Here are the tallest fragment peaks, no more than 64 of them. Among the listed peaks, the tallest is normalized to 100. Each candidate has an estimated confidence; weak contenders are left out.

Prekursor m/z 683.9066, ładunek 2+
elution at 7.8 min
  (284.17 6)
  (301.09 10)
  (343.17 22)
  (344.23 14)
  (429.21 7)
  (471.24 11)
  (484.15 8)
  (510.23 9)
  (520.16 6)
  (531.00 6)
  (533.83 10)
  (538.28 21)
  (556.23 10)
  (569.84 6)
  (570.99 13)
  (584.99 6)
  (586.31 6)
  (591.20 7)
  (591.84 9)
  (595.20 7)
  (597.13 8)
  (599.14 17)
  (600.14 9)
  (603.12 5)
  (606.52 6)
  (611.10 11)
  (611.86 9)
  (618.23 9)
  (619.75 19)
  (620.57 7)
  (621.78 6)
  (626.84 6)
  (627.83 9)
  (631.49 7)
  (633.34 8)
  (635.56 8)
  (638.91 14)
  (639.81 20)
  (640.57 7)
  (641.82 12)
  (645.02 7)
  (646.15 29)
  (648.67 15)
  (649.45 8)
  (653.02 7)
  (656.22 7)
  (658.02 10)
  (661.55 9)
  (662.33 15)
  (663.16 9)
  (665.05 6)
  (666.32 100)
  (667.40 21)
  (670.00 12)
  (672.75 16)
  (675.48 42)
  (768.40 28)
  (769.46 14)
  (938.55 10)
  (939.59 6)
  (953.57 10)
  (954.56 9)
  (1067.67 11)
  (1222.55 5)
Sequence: GKDIGKPIEKGPK
P(correct): 0.99
Modifications: none | Molecular formula: C61H107N17O18 | Calculated mass: 1365.7980 Da | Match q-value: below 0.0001 | Protein match: Endothelial differentiation-related factor 1 (Edf1, Q9JMG1) | Location: 134-146 | Protein's organism: Mus musculus | Residues whose order the peaks leave open: G1-K2, D3-I4, P7-E9, K10-K13
Assignments:
  (284.17 6) <none>
  (301.09 10) <y3 or b3>
  (343.17 22) <none>
  (344.23 14) <none>
  (429.21 7) <y4>
  (471.24 11) <b5>
  (484.15 8) <none>
  (510.23 9) <none>
  (520.16 6) <none>
  (531.00 6) <none>
  (533.83 10) <y10(2+) or b10(2+)>
  (538.28 21) <none>
  (556.23 10) <none>
  (569.84 6) <none>
  (570.99 13) <none>
  (584.99 6) <none>
  (586.31 6) <none>
  (591.20 7) <y11(2+)>
  (591.84 9) <none>
  (595.20 7) <none>
  (597.13 8) <none>
  (599.14 17) <none>
  (600.14 9) <none>
  (603.12 5) <none>
  (606.52 6) <none>
  (611.10 11) <none>
  (611.86 9) <none>
  (618.23 9) <none>
  (619.75 19) <none>
  (620.57 7) <none>
  (621.78 6) <none>
  (626.84 6) <none>
  (627.83 9) <none>
  (631.49 7) <none>
  (633.34 8) <none>
  (635.56 8) <none>
  (638.91 14) <none>
  (639.81 20) <none>
  (640.57 7) <none>
  (641.82 12) <none>
  (645.02 7) <none>
  (646.15 29) <none>
  (648.67 15) <none>
  (649.45 8) <none>
  (653.02 7) <none>
  (656.22 7) <none>
  (658.02 10) <none>
  (661.55 9) <none>
  (662.33 15) <none>
  (663.16 9) <none>
  (665.05 6) <none>
  (666.32 100) <none>
  (667.40 21) <none>
  (670.00 12) <none>
  (672.75 16) <none>
  (675.48 42) <none>
  (768.40 28) <y7>
  (769.46 14) <y7 isotope>
  (938.55 10) <b9>
  (939.59 6) <b9 isotope>
  (953.57 10) <y9>
  (954.56 9) <none>
  (1067.67 11) <none>
  (1222.55 5) <none>

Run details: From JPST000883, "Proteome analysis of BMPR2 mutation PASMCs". Sample from Mus musculus. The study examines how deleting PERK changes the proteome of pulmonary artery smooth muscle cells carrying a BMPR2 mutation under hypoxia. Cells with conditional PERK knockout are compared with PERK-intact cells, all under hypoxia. Recorded for this sample: material: pulmonary artery smooth muscle cells; genotype: BMPR2 mutant, PERK conditional knockout; treatment: hypoxia. For digestion, trypsin was used. Instrument: Orbitrap Fusion ETD. Expect fragment mass errors of up to 0.5 m/z.